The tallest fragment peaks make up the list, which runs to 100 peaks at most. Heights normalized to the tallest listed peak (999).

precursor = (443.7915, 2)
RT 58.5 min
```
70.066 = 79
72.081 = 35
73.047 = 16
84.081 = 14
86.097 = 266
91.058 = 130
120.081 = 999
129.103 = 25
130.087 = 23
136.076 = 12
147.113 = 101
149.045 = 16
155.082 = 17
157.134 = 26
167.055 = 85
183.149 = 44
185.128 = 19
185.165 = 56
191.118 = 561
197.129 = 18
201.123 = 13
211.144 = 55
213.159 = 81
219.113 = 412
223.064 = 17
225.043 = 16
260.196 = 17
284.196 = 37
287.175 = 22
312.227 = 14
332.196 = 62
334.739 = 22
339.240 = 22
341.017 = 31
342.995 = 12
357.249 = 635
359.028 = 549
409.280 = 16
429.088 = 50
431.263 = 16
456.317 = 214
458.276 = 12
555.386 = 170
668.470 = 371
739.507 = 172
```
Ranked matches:
- FALVVPIK (confident, 99%)
Molecular formula: C45H75N9O9
Bonds covered: 7 of 7
Species: Synechocystis sp.
Precursor neutral mass: 885.568 Da
Order taken from the database: none
Matched peaks: 120.081 [F immonium], 357.249 [y3], 191.118 [a2], 219.113 [b2], 668.470 [y6], 86.097 [L/I immonium], 456.317 [y4], 739.507 [y7], 555.386 [y5], 147.113 [y1], 213.159 [int. LV], 70.066 [P immonium], 332.196 [b3], 185.165 [int. LV-CO], 211.144 [int. PI], 183.149 [int. PI-CO], 284.196 [int. ALV], 72.081 [V immonium], 157.134 [int. AL-CO], 129.103 [y1-H2O], 130.087 [y1-NH3], 339.240 [y3-H2O], 334.739 [y6^2], 185.128 [int. AL], 197.129 [int. VP], 260.196 [y2], 409.280 [int. LVVP], 431.263 [b4], 84.081 [K-NH3 immonium], 312.227 [int. LVV]

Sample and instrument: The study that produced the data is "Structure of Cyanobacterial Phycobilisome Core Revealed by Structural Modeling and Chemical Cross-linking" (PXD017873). The biological source of the sample is Synechocystis sp. PCC 6803 substr. GT-S. The sample: treatment: BS3 chemical cross-linking. Digestion was done with trypsin. Measurements were performed with Q Exactive HF as the instrument.